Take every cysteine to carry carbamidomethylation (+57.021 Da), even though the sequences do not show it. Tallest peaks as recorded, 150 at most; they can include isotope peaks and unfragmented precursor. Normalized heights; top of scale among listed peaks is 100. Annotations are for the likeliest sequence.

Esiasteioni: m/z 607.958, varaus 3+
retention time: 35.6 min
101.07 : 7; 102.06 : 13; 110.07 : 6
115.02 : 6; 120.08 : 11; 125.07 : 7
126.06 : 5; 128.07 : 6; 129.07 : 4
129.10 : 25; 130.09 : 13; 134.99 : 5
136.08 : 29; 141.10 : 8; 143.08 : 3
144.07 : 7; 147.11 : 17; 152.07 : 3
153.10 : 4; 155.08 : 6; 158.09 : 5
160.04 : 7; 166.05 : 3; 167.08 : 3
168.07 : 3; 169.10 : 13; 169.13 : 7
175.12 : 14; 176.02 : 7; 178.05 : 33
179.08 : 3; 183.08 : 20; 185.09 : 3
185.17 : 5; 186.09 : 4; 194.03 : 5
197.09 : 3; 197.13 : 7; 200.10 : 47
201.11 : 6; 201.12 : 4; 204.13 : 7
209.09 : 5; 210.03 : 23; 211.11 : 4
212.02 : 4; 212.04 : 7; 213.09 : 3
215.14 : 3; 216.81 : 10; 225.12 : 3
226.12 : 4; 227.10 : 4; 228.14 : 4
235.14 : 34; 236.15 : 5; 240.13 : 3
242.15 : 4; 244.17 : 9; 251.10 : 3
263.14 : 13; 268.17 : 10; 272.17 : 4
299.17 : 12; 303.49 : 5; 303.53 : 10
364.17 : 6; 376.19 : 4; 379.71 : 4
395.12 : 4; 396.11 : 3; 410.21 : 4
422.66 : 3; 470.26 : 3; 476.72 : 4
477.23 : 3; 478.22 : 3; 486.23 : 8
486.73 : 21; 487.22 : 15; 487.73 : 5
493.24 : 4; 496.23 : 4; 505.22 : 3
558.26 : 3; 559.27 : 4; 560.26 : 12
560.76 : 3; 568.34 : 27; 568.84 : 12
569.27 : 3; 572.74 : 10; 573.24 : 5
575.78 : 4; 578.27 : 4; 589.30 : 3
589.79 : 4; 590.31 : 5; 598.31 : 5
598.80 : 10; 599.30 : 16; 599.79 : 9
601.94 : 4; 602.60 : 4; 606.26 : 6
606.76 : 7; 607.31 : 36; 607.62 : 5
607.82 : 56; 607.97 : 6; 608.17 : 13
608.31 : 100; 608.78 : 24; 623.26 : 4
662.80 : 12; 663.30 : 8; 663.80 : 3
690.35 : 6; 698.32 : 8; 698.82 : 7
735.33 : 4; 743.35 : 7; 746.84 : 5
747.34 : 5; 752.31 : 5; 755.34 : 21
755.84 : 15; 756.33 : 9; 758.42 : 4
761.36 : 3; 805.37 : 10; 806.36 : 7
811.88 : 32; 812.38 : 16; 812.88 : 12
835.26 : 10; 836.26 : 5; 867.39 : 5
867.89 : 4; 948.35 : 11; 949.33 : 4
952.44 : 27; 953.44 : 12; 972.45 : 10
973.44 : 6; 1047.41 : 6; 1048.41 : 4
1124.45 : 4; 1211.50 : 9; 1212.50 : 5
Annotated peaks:
101.07 → Q immonium
102.06 → E immonium
129.10 → y1-H2O
130.09 → y1-NH3
147.11 → y1
183.08 → b2-NH3
200.10 → b2
201.11 → b2 M+1
204.13 → y2
299.17 → internal-INA
364.17 → y3
410.21 → b4-NH3
496.23 → y8-H2O++
505.22 → y8++
606.26 → y10++
606.76 → y10++ M+1
623.26 → y5
662.80 → y11++
663.30 → y11++ M+1
698.32 → y12++
752.31 → y6
755.34 → y13++
755.84 → y13++ M+1
811.88 → y14++
812.38 → y14++ M+1
812.88 → y14++ M+2
867.39 → y15-NH3++
867.89 → y15-NH3++ M+1
1211.50 → y10
1212.50 → y10 M+1
Leading candidate: AQINALSDEKECVCGK (prob. 99%)
PTMs: only the fixed ones
Calculated monoisotopic mass: 1820.8397 Da
Matched intensity: 25%
Backbone bonds with an ion: 11 of 15
Protein: Zinc ribbon domain-containing protein (KB449_33610, A0ABT6TVE1)
Position in protein: 84-99
Order not fixed by the main ion series: A1-Q2, S7-D8, E9-K10, C12-V13

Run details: Origin (species): Cohnella sp. Recorded for this sample: strain: 56 VKM B-36720; genome: JAZDQE000000000; material: culture supernatant (secretome); extract: in-gel tryptic digest. Proteolytic enzyme: trypsin. Acquisition details: instrument Q Exactive HF, fragmentation HCD.